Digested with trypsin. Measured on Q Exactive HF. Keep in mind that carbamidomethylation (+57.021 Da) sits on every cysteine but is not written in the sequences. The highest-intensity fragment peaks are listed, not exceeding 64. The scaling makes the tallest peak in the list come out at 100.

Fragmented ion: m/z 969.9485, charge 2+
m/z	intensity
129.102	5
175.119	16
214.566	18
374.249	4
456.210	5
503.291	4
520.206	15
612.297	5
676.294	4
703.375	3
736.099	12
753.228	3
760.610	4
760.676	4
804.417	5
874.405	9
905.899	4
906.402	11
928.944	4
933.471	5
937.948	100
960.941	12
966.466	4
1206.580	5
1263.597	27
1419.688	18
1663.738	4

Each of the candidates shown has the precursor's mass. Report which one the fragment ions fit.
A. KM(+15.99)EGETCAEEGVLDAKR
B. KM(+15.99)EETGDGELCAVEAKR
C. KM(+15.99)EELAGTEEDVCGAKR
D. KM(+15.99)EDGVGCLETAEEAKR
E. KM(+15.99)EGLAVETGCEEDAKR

Best fit: D
The number of matched b and y ions is 4 for A, 5 for B, 4 for C, 13 for D and 4 for E.

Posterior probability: 99%
Ion assignments:
175.119: y1
374.249: y3
456.210: b4-CH4SO
503.291: y4
520.206: b4
612.297: b6-CH4SO
676.294: b6
703.375: y6
804.417: y7
905.899: y16(2+)
933.471: y8
937.948: prec-CH4SO(2+)
960.941: prec-H2O(2+)
1206.580: y10
1263.597: y11
1419.688: y13
1663.738: y15